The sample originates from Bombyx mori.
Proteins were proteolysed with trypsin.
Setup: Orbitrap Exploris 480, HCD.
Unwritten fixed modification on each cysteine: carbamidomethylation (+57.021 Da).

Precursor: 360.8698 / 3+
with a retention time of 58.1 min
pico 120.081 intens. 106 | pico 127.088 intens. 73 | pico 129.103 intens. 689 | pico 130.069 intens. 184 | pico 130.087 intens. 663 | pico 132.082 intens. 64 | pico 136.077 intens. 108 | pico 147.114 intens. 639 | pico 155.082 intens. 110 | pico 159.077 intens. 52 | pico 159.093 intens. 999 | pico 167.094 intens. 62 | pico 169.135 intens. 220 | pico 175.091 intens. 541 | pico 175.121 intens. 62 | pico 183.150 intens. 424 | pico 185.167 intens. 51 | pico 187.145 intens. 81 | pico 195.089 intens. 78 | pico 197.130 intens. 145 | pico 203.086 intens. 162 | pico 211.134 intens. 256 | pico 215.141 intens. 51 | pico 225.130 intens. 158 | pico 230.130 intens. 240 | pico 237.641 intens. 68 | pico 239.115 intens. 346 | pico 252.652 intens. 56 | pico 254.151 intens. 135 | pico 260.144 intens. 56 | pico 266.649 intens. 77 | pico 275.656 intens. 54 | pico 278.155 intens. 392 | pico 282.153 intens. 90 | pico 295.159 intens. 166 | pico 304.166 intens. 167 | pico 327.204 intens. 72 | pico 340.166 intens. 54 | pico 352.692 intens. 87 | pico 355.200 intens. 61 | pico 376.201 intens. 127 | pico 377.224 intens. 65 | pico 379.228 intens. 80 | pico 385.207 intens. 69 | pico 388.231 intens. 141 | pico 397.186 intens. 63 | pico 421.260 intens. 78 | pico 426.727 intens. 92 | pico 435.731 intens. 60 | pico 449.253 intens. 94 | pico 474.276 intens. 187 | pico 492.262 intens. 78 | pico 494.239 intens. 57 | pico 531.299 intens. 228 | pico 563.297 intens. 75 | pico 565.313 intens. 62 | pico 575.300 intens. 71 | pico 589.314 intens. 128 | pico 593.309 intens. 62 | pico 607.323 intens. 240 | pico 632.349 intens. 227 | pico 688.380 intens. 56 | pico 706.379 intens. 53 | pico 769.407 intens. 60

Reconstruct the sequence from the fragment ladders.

The precursor m/z of 360.8698 at charge 3+ translates to a neutral mass of 1079.588 Da.

y ladder as read from the C-terminus, with water plus a proton (19.018) as the base:
y1 147.114: +128.096 = K
y2 278.155: +131.041 = M
y3 377.224: +99.069 = V
y4 474.276: +97.052 = P
y5 531.299: +57.023 = G
y6 632.349: +101.050 = T
y7 769.407: +137.058 = H
Gap between the last y ion and the whole peptide (MH+): 311.19 = a gap, not read here

Beginning at a proton (1.007), read the b ions from the N-terminus:
b(n) 449.253: +448.246 = a gap, not read here
b(n) 607.323: +158.070 = a gap (could be A + S, or G + T, in either order)

Reading, N- to C-terminus: [gap 311.19]HTGPVMK (unresolved stretches are given as masses).

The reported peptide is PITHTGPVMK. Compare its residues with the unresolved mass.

The gap of 311.19 is PIT, calculated 311.185.
Peptide mass: 1079.580 Da (calculated).

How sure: firm, 99%
Annotation:
* 127.088 = int. GP-CO
* 129.103 = y1-H2O
* 130.087 = y1-NH3
* 147.114 = y1
* 155.082 = int. GP
* 159.077 = int. TG
* 169.135 = int. PV-CO
* 183.150 = a2
* 187.145 = int. IT-CO
* 197.130 = int. PV
* 215.141 = int. IT
* 225.130 = b4++
* 237.641 = y4++
* 239.115 = int. TH
* 254.151 = int. GPV
* 260.144 = y2-H2O
* 266.649 = b5-H2O++
* 275.656 = b5++
* 278.155 = y2
* 295.159 = b6-H2O++
* 304.166 = b6++
* 340.166 = int. THT
* 352.692 = b7++
* 355.200 = int. TGPV
* 376.201 = y7-H2O++
* 377.224 = y3
* 385.207 = y7++
* 397.186 = int. THTG
* 421.260 = a4
* 426.727 = y8-H2O++
* 435.731 = y8++
* 449.253 = b4
* 474.276 = y4
* 531.299 = y5
* 589.314 = b6-H2O
* 607.323 = b6
* 632.349 = y6
* 769.407 = y7